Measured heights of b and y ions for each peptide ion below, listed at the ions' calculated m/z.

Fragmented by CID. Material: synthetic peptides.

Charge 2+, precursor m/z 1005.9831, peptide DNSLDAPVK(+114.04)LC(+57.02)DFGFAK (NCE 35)
317.109 200 b3
365.218 200 y3
422.240 600 y4
430.193 200 b4
527.762 400 b9^2+
545.220 800 b5
569.308 2600 y5
600.298 400 y9^2+
616.257 800 b6
649.832 200 y10^2+
684.335 900 y6
698.358 2300 y11^2+
713.310 200 b7
733.877 2400 y12^2+
791.390 1200 y13^2+
795.367 400 b13^2+
812.378 600 b8
844.366 2800 y7
847.932 500 y14^2+
891.448 700 y15^2+
932.930 100 b16^2+
948.470 3000 y16^2+
957.450 3999 y8
1054.516 700 b9
1167.600 500 b10
1199.588 2800 y9
1298.656 500 y10
1327.631 300 b11
1395.709 9999 y11
1442.658 1000 b12
1466.746 2700 y12
1581.773 1500 y13
1589.726 200 b13
1793.816 200 b15
1864.853 100 b16

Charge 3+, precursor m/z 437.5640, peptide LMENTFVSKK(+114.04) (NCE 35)
238.645 200 y3^2+
245.132 2400 b2
261.156 1100 y1
288.179 2500 y4^2+
361.713 1400 y5^2+
374.174 800 b3
389.251 700 y2
412.237 1000 y6^2+
469.259 1100 y7^2+
476.283 9799 y3
488.217 600 b4
525.768 2600 b9^2+
533.780 6801 y8^2+
575.351 9999 y4
589.265 4399 b5
599.300 6201 y9^2+
722.420 700 y5
736.333 2900 b6
823.467 200 y6
937.510 100 y7

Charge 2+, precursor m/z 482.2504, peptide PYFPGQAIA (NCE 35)
203.139 1000 y2
261.123 1666 b2
274.176 1000 y3
402.235 1333 y4
408.192 9665 b3
505.245 333 b4
556.309 9999 y6
690.325 1999 b6
703.377 2667 y7
761.362 4666 b7
874.446 1333 b8

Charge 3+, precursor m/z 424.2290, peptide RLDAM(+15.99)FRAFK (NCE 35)
147.113 800 y1
294.181 400 y2
385.219 5600 b3
443.734 6801 y7^2+
453.734 800 b7^2+
456.257 1600 b4
489.253 1999 b8^2+
562.787 9999 b9^2+
668.388 400 y5

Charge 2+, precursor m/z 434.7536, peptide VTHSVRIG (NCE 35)
201.123 400 b2
334.696 9999 y6^2+
338.182 1000 b3
340.696 600 b6^2+
345.224 400 y3
385.219 2600 y7^2+
397.238 700 b7^2+
425.214 4699 b4
444.293 900 y4
531.325 2900 y5
668.384 1200 y6
680.384 100 b6

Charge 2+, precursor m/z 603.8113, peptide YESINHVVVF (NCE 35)
265.155 4799 y2
293.113 1100 b2
364.223 200 y3
380.145 200 b3
422.203 200 b7^2+
457.758 1000 y8^2+
463.292 500 y4
471.738 2099 b8^2+
521.272 6801 b9^2+
714.393 300 y6
744.331 300 b6
827.477 200 y7
843.400 900 b7
914.509 1899 y8
942.468 9999 b8
1041.536 4899 b9

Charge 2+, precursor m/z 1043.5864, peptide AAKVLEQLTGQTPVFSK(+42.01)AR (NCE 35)
370.245 500 b4
416.262 300 y3
483.329 600 b5
503.294 1200 y4
612.372 1200 b6
650.362 2300 y5
669.375 100 b13^2+
740.430 1000 b7
749.430 300 y6
792.443 100 b15^2+
835.959 700 b16^2+
846.483 9999 y7
853.514 2700 b8
921.012 100 b17^2+
947.531 6201 y8
954.562 6699 b9
956.531 200 b18^2+
972.549 1300 y17^2+
1008.068 200 y18^2+
1011.583 2099 b10
1075.589 2099 y9
1132.611 8100 y10
1139.642 3200 b11
1233.659 8500 y11
1240.690 4399 b12
1346.743 3401 y12
1436.811 1400 b14
1474.801 3100 y13
1583.879 1000 b15
1603.844 1300 y14
1670.911 400 b16
1716.928 1600 y15
1815.996 400 y16
1841.017 300 b17
1912.054 800 b18

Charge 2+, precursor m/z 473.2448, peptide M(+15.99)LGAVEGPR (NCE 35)
261.127 2700 b2
272.172 300 y2
318.148 1000 b3
329.193 2600 y3
389.185 1600 b4
458.236 3100 y4
488.254 900 b5
557.304 3000 y5
617.296 900 b6
628.341 1600 y6
674.318 100 b7
685.363 9999 y7
798.447 400 y8

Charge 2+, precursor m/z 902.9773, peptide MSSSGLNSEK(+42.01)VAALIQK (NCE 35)
275.171 400 y2
388.255 3701 y3
393.144 200 b4
450.165 200 b5
501.340 4499 y4
563.249 700 b6
564.835 100 y10^2+
572.377 4299 y5
581.774 100 b11^2+
617.293 200 b12^2+
643.414 9999 y6
652.811 700 b13^2+
677.292 900 b7
678.398 100 y12^2+
706.909 200 y13^2+
709.353 300 b14^2+
742.482 4399 y7
750.425 1100 y14^2+
764.324 500 b8
765.895 200 b15^2+
793.941 2099 y15^2+
829.925 500 b16^2+
837.457 700 y16^2+
912.588 3000 y8
1041.630 2300 y9
1063.472 1100 b10
1128.662 5400 y10
1162.541 2500 b11
1233.578 2199 b12
1242.705 7597 y11
1304.615 2600 b13
1355.789 1000 y12
1412.811 1899 y13
1417.699 2800 b14
1499.843 400 y14
1530.783 2199 b15
1658.842 600 b16

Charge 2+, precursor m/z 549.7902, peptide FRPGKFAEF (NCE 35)
166.086 752 y1
293.677 215 b5^2+
295.129 752 y2
304.177 9999 b2
349.679 1183 y6^2+
366.166 323 y3
367.211 752 b6^2+
398.205 215 y7^2+
401.230 215 b3
402.729 1612 b7^2+
458.251 6450 b4
467.251 9784 b8^2+
476.256 8066 y8^2+
513.234 968 y4
586.346 4516 b5
641.329 323 y5
698.351 323 y6
733.414 3117 b6
795.404 9032 y7
804.452 5268 b7
933.494 1398 b8
951.505 215 y8

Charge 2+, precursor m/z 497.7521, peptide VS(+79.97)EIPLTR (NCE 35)
175.119 200 y1
243.655 200 y4^2+
267.074 300 b2
276.167 300 y2
364.719 200 y6^2+
389.251 100 y3
396.117 300 b3
486.303 9999 y4
509.201 1700 b4
599.388 700 y5
728.430 700 y6
895.428 300 y7